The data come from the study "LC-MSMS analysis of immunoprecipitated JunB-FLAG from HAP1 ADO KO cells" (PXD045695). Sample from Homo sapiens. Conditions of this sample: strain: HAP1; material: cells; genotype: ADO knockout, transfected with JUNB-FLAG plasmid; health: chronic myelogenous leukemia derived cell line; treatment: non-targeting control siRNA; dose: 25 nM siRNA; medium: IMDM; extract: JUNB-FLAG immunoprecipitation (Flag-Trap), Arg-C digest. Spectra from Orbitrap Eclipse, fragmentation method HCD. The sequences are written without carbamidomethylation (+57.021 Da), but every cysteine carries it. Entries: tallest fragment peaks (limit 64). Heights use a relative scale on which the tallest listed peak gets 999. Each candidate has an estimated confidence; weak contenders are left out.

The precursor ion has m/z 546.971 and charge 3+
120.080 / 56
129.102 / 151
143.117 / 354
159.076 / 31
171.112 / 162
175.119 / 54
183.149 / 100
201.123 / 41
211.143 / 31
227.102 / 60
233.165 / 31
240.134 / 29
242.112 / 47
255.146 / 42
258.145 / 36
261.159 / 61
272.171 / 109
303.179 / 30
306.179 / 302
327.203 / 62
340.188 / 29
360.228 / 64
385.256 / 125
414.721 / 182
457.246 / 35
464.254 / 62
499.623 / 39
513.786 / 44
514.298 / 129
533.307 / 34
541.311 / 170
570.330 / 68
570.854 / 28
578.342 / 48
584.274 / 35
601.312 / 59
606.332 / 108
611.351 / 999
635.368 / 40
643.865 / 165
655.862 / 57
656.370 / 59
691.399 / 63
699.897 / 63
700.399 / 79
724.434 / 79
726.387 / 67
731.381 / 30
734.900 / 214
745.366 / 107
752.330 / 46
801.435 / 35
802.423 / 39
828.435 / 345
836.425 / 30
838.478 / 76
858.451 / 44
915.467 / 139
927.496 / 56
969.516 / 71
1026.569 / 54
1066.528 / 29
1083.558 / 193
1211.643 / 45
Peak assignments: 143.117 (a2), 159.076 (SA internal), 171.112 (b2), 175.119 (y1), 183.149 (LP-CO internal), 211.143 (LP internal), 227.102 (PE internal), 240.134 (b3-H2O), 255.146 (y2-NH3), 258.145 (b3), 272.171 (y2), 306.179 (y5^2+), 340.188 (LPE internal), 385.256 (y3), 514.298 (y4), 606.332 (y10^2+), 611.351 (y5), 655.862 (y11^2+), 724.434 (y6), 726.387 (y13-NH3^2+), 734.900 (y13^2+), 801.435 (b8), 838.478 (y7), 915.467 (b9), 969.516 (y8), 1066.528 (y9-NH3), 1083.558 (y9)
Match: AVSAVKNMNLPEIPR
Estimated probability: 99%
Lower-ranked matches: -
Chemical formula: C71H123N21O21S | Matched intensity: 58% | Backbone bonds with an ion: 13 of 14 | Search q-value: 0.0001 | Species: Homo sapiens | Observed mass: 1637.891 Da | Order not shown by the fragments: A1-V2